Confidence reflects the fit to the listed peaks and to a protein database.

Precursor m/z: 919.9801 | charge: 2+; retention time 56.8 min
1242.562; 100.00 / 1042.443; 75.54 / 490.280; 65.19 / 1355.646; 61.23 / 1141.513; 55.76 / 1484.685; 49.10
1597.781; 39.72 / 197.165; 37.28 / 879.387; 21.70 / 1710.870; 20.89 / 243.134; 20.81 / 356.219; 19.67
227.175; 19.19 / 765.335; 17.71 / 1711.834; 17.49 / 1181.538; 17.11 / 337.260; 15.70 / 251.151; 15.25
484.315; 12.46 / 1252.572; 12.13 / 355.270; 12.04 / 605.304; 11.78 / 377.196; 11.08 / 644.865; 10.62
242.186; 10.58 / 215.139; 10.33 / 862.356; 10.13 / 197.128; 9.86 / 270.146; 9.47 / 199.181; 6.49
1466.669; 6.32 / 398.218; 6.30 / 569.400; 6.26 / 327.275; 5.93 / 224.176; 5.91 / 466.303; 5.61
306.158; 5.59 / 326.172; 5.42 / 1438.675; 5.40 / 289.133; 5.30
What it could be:
1) KLLELTVYNC[Carbamidomethyl]DLAMR (confidence 99%)
Chemical formula: C80H135N21O24S2; Calculated monoisotopic mass: 1837.9430 Da; Explained intensity: 83%; Backbone bonds with an ion: 13 of 14; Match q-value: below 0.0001
Interpreted peaks: {"197.128": "LT-H2O internal", "199.181": "LL-CO internal", "215.139": "LT internal", "224.176": "b2-H2O", "227.175": "LL internal", "242.186": "b2", "243.134": "LE internal", "289.133": "y2-NH3", "306.158": "y2", "327.275": "a3", "337.260": "b3-H2O", "355.270": "b3", "356.219": "LLE internal", "377.196": "y3", "466.303": "b4-H2O", "484.315": "b4", "490.280": "y4", "605.304": "y5", "765.335": "y6", "862.356": "y7-NH3", "879.387": "y7", "1042.443": "y8", "1141.513": "y9", "1242.562": "y10", "1355.646": "y11", "1466.669": "y12-H2O", "1484.685": "y12", "1597.781": "y13", "1710.870": "y14"}

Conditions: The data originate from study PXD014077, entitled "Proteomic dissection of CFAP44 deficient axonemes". The sample comes from Leishmania mexicana MHOM/GT/2001/U1103. The digestion used trypsin. Recorded with HCD fragmentation (instrument: Q Exactive).